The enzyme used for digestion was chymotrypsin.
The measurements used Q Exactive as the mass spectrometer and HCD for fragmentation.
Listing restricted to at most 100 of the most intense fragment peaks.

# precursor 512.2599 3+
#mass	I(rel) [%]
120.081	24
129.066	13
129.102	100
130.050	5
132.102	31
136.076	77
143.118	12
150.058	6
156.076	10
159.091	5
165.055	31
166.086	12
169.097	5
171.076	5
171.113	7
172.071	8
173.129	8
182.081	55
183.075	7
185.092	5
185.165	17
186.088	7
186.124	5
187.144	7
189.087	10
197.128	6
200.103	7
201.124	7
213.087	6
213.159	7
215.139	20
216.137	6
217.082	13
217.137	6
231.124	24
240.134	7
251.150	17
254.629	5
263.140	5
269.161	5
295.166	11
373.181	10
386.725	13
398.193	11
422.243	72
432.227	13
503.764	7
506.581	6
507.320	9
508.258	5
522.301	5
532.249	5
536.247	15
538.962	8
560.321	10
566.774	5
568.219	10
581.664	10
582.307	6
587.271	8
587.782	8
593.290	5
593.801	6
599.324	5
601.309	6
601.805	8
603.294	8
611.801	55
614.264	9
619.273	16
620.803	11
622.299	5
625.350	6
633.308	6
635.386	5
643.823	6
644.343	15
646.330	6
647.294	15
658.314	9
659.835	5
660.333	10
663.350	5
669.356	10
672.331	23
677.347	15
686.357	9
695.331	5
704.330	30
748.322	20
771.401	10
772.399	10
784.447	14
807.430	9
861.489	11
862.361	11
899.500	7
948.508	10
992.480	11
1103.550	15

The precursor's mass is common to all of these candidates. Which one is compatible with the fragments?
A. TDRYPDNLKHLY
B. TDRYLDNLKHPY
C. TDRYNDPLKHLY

Candidate A, TDRYPDNLKHLY. b and y ions matched: 13 for A, 6 for B and 11 for C.

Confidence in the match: 99%
Annotated peaks: [(136.076, "Y immonium"), (182.081, "y1"), (189.087, "a2"), (217.082, "b2"), (295.166, "y2"), (373.181, "b3"), (432.227, "y3"), (506.581, "p-NH3 3+"), (532.249, "internal DRYP"), (536.247, "b4"), (560.321, "y4"), (611.801, "b10-H2O 2+"), (620.803, "b10 2+"), (633.308, "b5"), (677.347, "b11 2+"), (748.322, "b6"), (862.361, "b7"), (1103.550, "b9")]